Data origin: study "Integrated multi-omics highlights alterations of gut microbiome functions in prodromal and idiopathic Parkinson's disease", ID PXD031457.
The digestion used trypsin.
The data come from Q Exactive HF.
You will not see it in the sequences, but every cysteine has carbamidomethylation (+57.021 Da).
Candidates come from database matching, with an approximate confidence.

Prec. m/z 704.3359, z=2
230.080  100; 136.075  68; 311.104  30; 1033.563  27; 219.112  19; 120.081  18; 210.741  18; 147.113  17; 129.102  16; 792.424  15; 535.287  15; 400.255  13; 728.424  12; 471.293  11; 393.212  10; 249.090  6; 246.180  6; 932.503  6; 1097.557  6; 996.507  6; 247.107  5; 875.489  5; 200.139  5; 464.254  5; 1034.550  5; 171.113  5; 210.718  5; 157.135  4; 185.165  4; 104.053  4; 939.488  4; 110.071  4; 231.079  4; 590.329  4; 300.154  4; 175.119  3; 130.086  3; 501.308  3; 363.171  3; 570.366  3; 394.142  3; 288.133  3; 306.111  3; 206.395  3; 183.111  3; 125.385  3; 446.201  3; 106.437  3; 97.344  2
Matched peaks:
y1+	147.113
y2+	246.180
y3+	393.212
y4+	464.254
y5+	535.287
y8+	792.424
y9+	939.488
y10+	996.507
y11+	1097.557
b2+	311.104
y1-H2O+	129.102
y1-NH3+	130.086
y4-CH4SO+	400.255
y5-CH4SO+	471.293
y8-CH4SO+	728.424
y9-CH4SO+	875.489
y11-CH4SO+	1033.563
b2-CH4SO+	247.107
b3-H2O+	394.142
int. M(ox)TG	306.111
Imm-M	104.053
Imm-F	120.081
Imm-Y	136.075
Proposed sequence: YM(ox)TGFGTVAAM(ox)VK (99%)
PTMs: oxidation on M2 and oxidation on M11 | Calculated mass: 1406.6574 Da | Bonds covered: 9 of 12 | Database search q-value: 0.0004